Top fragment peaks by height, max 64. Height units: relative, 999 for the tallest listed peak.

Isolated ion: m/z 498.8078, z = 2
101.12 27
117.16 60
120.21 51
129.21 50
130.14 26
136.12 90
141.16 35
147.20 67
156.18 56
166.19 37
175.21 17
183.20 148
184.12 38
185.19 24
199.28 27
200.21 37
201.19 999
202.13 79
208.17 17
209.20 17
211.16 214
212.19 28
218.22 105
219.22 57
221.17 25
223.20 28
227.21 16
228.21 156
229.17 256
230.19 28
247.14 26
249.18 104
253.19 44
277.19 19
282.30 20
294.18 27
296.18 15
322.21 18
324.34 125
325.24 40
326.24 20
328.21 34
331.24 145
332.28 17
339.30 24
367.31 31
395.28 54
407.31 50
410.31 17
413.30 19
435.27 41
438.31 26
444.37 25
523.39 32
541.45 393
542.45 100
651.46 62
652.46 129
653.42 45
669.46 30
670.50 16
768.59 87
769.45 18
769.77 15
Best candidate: DIVQPIIAK 0.99
Chemical formula: C46H81N11O13
Calculated mass: 995.6015 Da
Share of listed intensity explained: 61%
Cleavages seen: 7 of 8
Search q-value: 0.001
Source protein: Endoplasmic reticulum chaperone BIP (Hsc70-3, A0A7M6URI6)
Residues: 627-635
Measured neutral mass: 995.601 Da
Peptide ends: one end was not made by the enzyme
Order taken from the database: D1-I2
Annotation:
y1	147.20
y2	218.22
y3	331.24
y4	444.37
y5	541.45
y6	669.46
y7	768.59
b2	229.17
b3	328.21
y1-H2O	129.21
y2-H2O	200.21
y5-H2O	523.39
y6-H2O	651.46
y6-NH3	652.46
b2-H2O	211.16
b4-H2O	438.31
a2	201.19
y5 M+1	542.45
y6-NH3 M+1	653.42
y6 M+1	670.50
y7 M+1	769.45

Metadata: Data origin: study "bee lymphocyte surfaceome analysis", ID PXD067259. Derived from Apis mellifera. Conditions of this sample: material: hemocytes; extract: cell-surface tryptic shaving peptides. Proteolytic enzyme: trypsin. The mass spectrometer used was Orbitrap Exploris 240, with HCD as the fragmentation method. Fragment m/z values are accurate only to about 0.5.